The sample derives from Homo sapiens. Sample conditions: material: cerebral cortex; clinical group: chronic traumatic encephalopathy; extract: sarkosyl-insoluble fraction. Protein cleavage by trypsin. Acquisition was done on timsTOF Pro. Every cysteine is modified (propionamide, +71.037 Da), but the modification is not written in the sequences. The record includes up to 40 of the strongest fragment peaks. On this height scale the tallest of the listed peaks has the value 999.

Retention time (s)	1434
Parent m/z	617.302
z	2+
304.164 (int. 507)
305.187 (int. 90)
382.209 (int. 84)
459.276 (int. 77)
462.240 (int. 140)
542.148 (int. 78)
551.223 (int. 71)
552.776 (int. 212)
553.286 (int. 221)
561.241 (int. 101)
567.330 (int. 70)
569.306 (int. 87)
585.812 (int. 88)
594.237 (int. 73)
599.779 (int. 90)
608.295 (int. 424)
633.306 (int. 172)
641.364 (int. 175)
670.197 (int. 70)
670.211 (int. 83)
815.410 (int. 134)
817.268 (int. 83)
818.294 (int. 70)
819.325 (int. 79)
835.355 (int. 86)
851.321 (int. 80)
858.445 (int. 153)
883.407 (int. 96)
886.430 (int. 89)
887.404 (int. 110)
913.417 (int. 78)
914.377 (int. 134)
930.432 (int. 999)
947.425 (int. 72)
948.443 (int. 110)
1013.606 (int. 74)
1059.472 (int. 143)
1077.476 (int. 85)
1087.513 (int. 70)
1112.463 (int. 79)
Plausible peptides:
1. ERLELCDER (prob. 99%)
Modifications: only the fixed ones
Share of listed intensity explained: 53%
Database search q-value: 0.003
Taxon: Homo sapiens
Order taken from the database: E4-L5
Annotation: b7 (930.432); y2 (304.164); prec-H2O²⁺ (608.295); y8²⁺ (552.776); b5 (641.364); b8 (1059.472); b6 (815.410); y7 (948.443); y6 (835.355); b3-NH3 (382.209); b7-NH3 (913.417); y8-NH3 (1087.513)